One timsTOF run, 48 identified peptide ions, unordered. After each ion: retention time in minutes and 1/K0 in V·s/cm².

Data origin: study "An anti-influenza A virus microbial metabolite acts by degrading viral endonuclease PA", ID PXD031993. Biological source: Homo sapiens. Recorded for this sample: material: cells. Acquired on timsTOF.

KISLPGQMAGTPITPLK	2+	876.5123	52.0	1.134
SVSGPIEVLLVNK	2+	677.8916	66.0	0.987
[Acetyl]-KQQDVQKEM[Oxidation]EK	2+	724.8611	7.1	1.009
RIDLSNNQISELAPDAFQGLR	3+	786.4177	67.1	0.929
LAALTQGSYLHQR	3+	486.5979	28.2	0.794
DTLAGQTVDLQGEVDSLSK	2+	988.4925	59.1	1.174
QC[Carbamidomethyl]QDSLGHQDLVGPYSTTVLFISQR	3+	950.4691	69.0	1.048
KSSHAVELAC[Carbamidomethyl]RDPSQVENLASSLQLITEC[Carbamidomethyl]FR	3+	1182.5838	77.2	1.183
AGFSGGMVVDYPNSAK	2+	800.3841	42.8	1.051
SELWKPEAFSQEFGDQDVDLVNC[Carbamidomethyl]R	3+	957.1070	67.4	1.022
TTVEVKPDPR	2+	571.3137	10.1	0.932
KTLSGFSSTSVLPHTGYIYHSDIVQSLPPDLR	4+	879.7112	63.1	1.092
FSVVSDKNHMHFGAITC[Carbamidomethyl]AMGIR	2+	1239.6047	50.4	1.314
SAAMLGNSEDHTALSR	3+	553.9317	20.6	0.844
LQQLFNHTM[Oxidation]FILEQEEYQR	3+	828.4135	58.8	0.967
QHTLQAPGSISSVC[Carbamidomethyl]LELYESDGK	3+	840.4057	54.9	0.989
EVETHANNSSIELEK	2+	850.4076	15.8	1.097
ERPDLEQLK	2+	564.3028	12.8	0.889
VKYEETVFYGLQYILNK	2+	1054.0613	80.3	1.233
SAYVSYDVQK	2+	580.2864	21.0	0.909
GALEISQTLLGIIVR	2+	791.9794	89.4	1.069
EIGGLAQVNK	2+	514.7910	22.5	0.851
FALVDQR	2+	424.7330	28.4	0.807
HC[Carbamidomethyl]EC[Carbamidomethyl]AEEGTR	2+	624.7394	6.0	0.942
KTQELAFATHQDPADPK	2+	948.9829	19.5	1.147
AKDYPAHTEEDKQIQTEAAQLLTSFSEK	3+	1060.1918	63.5	1.090
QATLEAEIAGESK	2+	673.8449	32.8	0.965
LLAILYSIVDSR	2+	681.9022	83.0	1.002
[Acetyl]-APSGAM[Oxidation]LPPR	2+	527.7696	29.6	0.862
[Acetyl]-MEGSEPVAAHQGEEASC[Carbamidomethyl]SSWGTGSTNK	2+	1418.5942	34.5	1.341
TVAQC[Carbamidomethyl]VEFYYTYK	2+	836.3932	52.8	1.074
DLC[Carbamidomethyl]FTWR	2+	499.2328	55.6	0.812
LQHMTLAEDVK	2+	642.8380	23.2	0.978
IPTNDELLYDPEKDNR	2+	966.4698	38.2	1.139
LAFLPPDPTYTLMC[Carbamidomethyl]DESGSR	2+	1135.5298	77.5	1.250
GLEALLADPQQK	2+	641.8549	50.1	0.977
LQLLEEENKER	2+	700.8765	24.3	1.026
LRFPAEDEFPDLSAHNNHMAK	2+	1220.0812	44.9	1.298
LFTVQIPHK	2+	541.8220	40.1	0.888
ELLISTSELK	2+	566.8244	47.5	0.917
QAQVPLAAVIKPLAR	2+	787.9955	57.8	1.142
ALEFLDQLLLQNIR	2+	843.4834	88.6	1.154
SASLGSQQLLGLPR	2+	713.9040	52.1	1.003
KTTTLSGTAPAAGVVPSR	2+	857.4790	24.3	1.106
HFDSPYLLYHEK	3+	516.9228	34.6	0.843
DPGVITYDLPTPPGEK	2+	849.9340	55.8	1.091
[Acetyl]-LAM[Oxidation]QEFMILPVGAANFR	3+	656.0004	79.0	0.950
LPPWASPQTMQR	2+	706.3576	45.1	0.991